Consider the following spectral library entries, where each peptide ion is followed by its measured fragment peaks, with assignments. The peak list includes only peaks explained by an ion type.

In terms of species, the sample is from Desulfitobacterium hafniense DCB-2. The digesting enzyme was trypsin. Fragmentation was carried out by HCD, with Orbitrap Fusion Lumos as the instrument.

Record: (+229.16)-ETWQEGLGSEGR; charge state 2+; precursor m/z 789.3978
102.056	8	Imm-E
112.088	13	Imm-R-17
158.094	36	y1-17
159.093	31	Imm-W
175.120	43	y1
187.072	11	internal-EG
215.115	22	y2-17
230.172	100	intact tag
232.142	78	y2
258.110	11	internal-QE
260.141	10	internal-TW-28
288.136	14	internal-TW
315.132	12	internal-QEG
315.148	9	internal-WQ
331.220	53	a1
359.216	76	b1
361.186	7	y3
432.269	26	a2
442.254	12	b2-18
448.219	9	y4
460.264	60	b2
488.214	11	y5-17
505.241	16	y5
618.350	23	a3
646.345	30	b3
675.347	45	y7
746.408	8	a4
774.404	25	b4
804.390	17	y8
903.448	15	b5
915.429	7	y9-17
932.452	10	y9
960.469	29	b6
1118.528	9	y10
1219.578	13	y11
ID confidence: near certain